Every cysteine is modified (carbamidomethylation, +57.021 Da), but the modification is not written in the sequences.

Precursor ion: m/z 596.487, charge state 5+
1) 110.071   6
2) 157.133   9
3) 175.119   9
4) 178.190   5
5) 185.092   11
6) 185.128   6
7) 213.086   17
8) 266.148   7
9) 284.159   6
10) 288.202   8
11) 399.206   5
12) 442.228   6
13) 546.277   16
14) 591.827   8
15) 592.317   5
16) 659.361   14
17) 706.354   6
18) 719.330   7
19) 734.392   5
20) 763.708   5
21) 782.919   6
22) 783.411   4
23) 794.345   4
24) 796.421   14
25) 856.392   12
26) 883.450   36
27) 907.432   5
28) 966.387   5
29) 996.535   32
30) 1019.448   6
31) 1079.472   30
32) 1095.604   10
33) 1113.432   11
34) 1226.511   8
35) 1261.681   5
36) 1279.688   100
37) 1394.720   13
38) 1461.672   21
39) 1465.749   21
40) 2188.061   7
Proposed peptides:
1) IAQNDHDLGDM(+15.99)STVADPSVISHLFSHR (near certain, 99%)
Formula: C126H196N38O44S | Intensity explained: 79% | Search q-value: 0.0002 | Measured neutral mass: 2977.399 Da | Order taken from the database: I1-A2, Q3-D7, G9-D10, S12-T13, S25-H26
Fragment assignments: imm(H) (110.071), a2 (157.133), y1 (175.119), internal PS (185.092), b2 (185.128), internal DP (213.086), y6^3 (266.148), internal PSV (284.159), y3 (399.206), y7^2 (442.228), y4 (546.277), y10^2 (591.827), y5 (659.361), y14^2 (782.919), b7 (794.345), y6 (796.421), y7 (883.450), b8 (907.432), y8 (996.535), b10 (1079.472), y9 (1095.604), b11 (1226.511), y11-H2O (1261.681), y11 (1279.688), y12 (1394.720), y13 (1465.749)

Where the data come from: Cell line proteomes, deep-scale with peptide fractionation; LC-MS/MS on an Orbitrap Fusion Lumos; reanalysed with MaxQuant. Proteins were cut into peptides with trypsin. The measurements were made on Orbitrap Fusion Lumos.